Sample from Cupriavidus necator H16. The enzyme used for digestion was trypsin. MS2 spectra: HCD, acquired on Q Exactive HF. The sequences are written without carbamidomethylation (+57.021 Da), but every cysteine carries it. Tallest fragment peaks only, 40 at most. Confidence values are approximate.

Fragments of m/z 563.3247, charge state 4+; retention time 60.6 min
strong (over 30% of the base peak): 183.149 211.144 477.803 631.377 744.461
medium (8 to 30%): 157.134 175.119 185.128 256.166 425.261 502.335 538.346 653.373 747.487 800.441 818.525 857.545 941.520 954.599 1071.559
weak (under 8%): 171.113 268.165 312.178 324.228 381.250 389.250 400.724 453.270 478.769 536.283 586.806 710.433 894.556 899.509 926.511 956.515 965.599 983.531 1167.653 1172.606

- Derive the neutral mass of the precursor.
  The m/z less the proton mass (1.00728), all multiplied by 4, is 2249.270 Da.

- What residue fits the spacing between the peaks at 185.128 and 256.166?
  The separation is 71.038, consistent with alanine (A) at residue mass 71.037.

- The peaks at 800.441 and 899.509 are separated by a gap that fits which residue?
  The residue matching the gap of 99.068 is valine (V), residue mass 99.068.

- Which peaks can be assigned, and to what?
  y1 175.12
y2 312.18
y3 425.26
y4 538.35
y5 653.37
y6 800.44
y6^2 400.72
y7 899.51
y8^2 478.77
y9 1071.56
y9^2 536.28
y10 1172.61
y10^2 586.81
y16^2 941.52
b2 185.13
b3 256.17
a2 157.13
internal PRPLVF 710.43

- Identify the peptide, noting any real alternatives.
    IAALPRPLVFTN[Deamidated]GVFDILHR (high, 98%)

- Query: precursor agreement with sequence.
  The expected m/z is 563.3244, making the error +0.5 ppm.

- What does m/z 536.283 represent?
  Ion y9^2 is the peak at m/z 536.283: the last 9 residues (NGVFDILHR), charge 2+.